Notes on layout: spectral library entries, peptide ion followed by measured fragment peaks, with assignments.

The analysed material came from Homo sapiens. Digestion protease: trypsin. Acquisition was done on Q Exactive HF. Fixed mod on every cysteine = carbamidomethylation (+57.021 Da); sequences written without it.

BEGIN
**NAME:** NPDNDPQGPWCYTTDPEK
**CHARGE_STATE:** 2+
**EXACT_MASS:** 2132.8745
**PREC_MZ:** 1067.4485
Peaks
147.113 -> I=40 y1
166.061 -> I=13
168.065 -> I=38
175.119 -> I=17
184.109 -> I=13 a2
186.077 -> I=38
189.846 -> I=8
195.076 -> I=20 b2-NH3
199.107 -> I=9 int. PE-CO
204.087 -> I=72
212.104 -> I=15 b2
213.088 -> I=19 int. PD
217.626 -> I=12
226.120 -> I=31 int. PQ
227.102 -> I=19 int. PE
237.134 -> I=17
244.166 -> I=28
249.161 -> I=9
274.093 -> I=30
283.141 -> I=9 int. PQG
290.148 -> I=10
292.095 -> I=20
309.120 -> I=22 b3-H2O
310.106 -> I=17 b3-NH3
327.130 -> I=16 b3
338.185 -> I=8
338.408 -> I=8
366.139 -> I=37
367.091 -> I=8
373.208 -> I=93 y3
399.078 -> I=8
407.117 -> I=8
424.148 -> I=16 b4-NH3
425.133 -> I=11
442.156 -> I=57 int. PDND
463.112 -> I=14
480.130 -> I=12
488.226 -> I=11 y4
503.153 -> I=10
521.165 -> I=15
522.146 -> I=39
539.170 -> I=39 b5-NH3
556.200 -> I=57 b5
589.279 -> I=15 y5
690.331 -> I=19 y6
710.402 -> I=13
789.863 -> I=13 y13 2+
790.351 -> I=18
809.446 -> I=12
853.399 -> I=22 y7
904.399 -> I=13 y15 2+
941.939 -> I=12
981.368 -> I=20
1013.422 -> I=16 y8
1049.473 -> I=28
1206.485 -> I=42
1296.565 -> I=41 y10
1298.544 -> I=13
1353.580 -> I=63 y11
1470.755 -> I=18
1471.784 -> I=14
1531.678 -> I=26
1578.678 -> I=100 y13
1807.745 -> I=18 y15
END
ID confidence: firm